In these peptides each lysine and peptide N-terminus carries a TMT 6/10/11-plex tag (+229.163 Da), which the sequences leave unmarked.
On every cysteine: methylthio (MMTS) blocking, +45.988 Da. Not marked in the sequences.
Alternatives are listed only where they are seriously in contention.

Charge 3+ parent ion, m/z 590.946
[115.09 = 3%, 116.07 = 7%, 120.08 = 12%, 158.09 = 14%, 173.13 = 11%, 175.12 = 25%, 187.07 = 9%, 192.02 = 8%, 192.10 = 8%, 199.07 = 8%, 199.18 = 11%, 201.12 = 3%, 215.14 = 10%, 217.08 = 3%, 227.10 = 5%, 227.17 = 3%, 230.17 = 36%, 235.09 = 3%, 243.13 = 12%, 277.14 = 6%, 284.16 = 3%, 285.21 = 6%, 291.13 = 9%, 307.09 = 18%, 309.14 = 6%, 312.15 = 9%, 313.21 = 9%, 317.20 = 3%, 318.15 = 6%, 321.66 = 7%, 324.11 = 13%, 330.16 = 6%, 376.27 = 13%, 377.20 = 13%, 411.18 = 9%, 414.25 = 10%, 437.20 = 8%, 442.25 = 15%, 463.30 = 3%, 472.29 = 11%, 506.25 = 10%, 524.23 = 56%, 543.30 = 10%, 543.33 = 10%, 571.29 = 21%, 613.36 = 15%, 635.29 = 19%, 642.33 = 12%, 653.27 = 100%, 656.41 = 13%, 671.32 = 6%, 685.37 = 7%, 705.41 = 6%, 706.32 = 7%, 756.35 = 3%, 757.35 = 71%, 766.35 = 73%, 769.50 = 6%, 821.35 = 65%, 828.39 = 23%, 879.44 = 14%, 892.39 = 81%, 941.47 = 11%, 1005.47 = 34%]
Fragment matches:
y1 +R 175.12
y2 +C 324.11
y3 +L 437.20
y4 +S 524.23
y5 +E 653.27
y6 +I 766.35
y7 +L 879.44
b1 +M[Oxidation] 377.20
b2 +E 506.25
b3 +E 635.29
b4 +A 706.32
b5 +D 821.35
b6 +A 892.39
b7 +L 1005.47
y1-NH3 158.09
y2-NH3 307.09
b2-CH4SO 442.25
b3-CH4SO 571.29
b4-CH4SO 642.33
b5-CH4SO 757.35
b6-CH4SO 828.39
b7-CH4SO 941.47
internal SL-CO 173.13
internal AD 187.07
internal ES-H2O 199.07
internal LI-CO 199.18
internal SL 201.12
internal IE-CO 215.14
internal ES 217.08
internal LI 227.17
internal IE 243.13
internal IES-H2O 312.15
internal IES 330.16
whole tag 230.17
Peptide: M[Oxidation]EEADALIESLCR
Certainty: 0.99
PTMs: oxidation on M1 | Calculated monoisotopic mass: 1769.8201 Da | Bond coverage: 12 of 12 | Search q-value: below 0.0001 | Neutral mass: 1769.816 Da

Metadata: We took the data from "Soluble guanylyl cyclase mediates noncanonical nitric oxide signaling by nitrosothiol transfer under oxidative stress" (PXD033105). The study's record names Mus musculus and Rattus norvegicus. Protein cleavage by trypsin. The peptides were measured on Q Exactive HF.